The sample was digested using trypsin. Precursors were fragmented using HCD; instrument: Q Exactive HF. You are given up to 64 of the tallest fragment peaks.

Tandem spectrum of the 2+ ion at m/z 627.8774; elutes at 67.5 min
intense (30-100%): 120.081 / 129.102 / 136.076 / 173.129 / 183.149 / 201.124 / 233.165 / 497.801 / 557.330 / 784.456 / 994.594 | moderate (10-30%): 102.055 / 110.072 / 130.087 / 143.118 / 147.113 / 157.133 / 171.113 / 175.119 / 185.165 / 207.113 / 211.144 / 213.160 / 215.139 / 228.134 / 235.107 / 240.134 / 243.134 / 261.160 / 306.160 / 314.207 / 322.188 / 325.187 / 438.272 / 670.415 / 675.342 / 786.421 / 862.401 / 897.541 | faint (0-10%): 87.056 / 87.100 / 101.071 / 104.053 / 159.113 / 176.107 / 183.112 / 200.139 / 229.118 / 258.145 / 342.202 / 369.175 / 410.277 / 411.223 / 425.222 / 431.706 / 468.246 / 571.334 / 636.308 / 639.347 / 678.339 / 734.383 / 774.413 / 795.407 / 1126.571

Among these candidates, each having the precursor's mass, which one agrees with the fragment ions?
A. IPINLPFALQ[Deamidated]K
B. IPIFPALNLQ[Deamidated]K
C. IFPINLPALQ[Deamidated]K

C (IFPINLPALQ[Deamidated]K). A count of matched b and y ions gives 4 for A, 4 for B and 9 for C.

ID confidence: good
Marked peaks: imm F at 120.081, y7 at 784.456, y5 at 557.330, a2 at 233.165, y1-H2O at 129.102, y9 at 994.594, y9²⁺ at 497.801, y1 at 147.113, internal PIN at 325.187, y8 at 897.541, b2 at 261.160, y1-NH3 at 130.087, y6 at 670.415, internal PINL at 438.272, y2-H2O at 258.145, internal PALQ[Deamidated] at 411.223, y10²⁺ at 571.334, imm N at 87.056